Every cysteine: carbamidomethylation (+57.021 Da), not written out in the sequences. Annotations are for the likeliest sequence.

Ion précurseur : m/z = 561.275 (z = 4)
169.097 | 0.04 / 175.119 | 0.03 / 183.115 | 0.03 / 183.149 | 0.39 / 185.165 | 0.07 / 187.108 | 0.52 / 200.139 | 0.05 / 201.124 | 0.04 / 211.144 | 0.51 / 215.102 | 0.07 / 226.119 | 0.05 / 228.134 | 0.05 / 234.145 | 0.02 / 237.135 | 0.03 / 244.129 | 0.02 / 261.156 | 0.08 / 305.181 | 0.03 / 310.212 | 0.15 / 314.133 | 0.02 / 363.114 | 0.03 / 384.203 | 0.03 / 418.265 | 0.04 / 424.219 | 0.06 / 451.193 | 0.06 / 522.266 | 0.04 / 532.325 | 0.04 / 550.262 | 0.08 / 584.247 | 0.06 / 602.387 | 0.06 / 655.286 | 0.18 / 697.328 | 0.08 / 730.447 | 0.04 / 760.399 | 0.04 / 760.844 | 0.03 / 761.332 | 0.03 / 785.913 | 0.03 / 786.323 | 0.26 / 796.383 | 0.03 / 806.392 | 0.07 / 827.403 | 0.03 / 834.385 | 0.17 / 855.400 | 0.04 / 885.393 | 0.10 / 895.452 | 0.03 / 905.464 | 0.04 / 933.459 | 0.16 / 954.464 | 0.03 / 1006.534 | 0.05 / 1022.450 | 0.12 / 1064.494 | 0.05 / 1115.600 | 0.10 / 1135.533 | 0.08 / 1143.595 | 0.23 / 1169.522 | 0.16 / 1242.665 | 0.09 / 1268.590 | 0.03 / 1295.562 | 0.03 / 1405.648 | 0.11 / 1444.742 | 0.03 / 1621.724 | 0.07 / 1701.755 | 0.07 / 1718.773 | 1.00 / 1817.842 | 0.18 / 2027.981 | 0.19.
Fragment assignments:
261.156  y2 +NK
424.219  y3 +Y
584.247  y4 +C
655.286  y5 +A
786.323  y6 +M
885.393  y7 +V
1022.450  y8 +H
1169.522  y9 +F
1268.590  y10 +V
1405.648  y11 +H
760.844  y12++ +D
1621.724  y13 +T
1718.773  y14 +P
1817.842  y15 +V
2027.981  y17 +PL
215.102  b2 +DV
244.129  y2-NH3
1701.755  y14-NH3
187.108  a2
183.149  internal-PL-CO
211.144  internal-PL
237.135  internal-HV
310.212  internal-VPL
314.133  internal-PTD
363.114  internal-MAC
384.203  internal-HVF
451.193  internal-PTDH
550.262  internal-PTDHV
697.328  internal-PTDHVF
First choice: DVPLVPTDHVFHVMACYNK (0.99)
PTMs: only the fixed ones
Elemental formula: C101H152N26O28S2
Calculated mass: 2241.0711 Da
Explained intensity: 70%
Backbone bonds with an ion: 15 of 18
Neutral mass: 2241.071 Da
Residues whose order the peaks leave open: D1-V2, P3-L4, N18-K19

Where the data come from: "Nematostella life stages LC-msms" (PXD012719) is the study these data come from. Species of origin: Nematostella vectensis. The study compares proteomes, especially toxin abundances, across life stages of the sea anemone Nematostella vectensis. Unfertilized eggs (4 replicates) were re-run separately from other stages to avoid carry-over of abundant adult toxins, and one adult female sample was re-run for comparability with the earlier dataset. Protease: trypsin. The instrument in this experiment was Q Exactive. These are deconvoluted peaks, so an ion of higher charge, the precursor included, can appear at its 1+ m/z.